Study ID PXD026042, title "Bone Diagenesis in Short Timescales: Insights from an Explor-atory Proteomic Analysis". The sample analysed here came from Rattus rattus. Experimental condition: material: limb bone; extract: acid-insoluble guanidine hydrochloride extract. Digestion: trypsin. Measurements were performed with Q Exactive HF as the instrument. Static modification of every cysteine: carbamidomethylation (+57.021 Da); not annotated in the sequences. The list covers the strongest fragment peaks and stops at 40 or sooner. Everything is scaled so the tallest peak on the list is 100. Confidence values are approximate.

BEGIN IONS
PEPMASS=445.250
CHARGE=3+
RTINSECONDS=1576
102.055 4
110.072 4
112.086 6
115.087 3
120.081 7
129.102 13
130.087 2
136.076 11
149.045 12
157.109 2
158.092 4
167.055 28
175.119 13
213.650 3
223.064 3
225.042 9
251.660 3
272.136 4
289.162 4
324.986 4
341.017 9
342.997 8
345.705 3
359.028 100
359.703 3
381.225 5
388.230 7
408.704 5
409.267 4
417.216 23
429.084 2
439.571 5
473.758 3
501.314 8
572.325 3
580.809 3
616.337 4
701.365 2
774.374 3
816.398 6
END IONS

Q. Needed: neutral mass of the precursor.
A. Multiplying (m/z − 1.00728) by 3 gives a neutral mass of 1332.728 Da.

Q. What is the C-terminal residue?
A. Arginine [R].

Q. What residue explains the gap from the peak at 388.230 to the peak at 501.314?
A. The spacing comes out at 113.084. That corresponds to leucine or isoleucine (L/I), residue mass 113.084.

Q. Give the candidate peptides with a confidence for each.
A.
#1 RLRYEDIVNR	99%

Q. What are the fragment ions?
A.
102.06: imm E
112.09: imm R-NH3
136.08: imm Y
157.11: y1-H2O
158.09: y1-NH3
175.12: y1
213.65: b3++
272.14: y2-NH3
289.16: y2
359.70: b5++
388.23: y3
408.70: b6-NH3++
409.27: b3-NH3
417.22: b6++
439.57: precursor-NH3+++
473.76: b7++
501.31: y4
572.33: b4-NH3
580.81: y9-NH3++
616.34: y5
701.37: b5-NH3
816.40: b6-NH3

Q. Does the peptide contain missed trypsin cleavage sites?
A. 2 left uncut: after R1 and R3.

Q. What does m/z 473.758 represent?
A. The ion at m/z 473.758 is b7++, corresponding to the first 7 residues (RLRYEDI), charge 2+.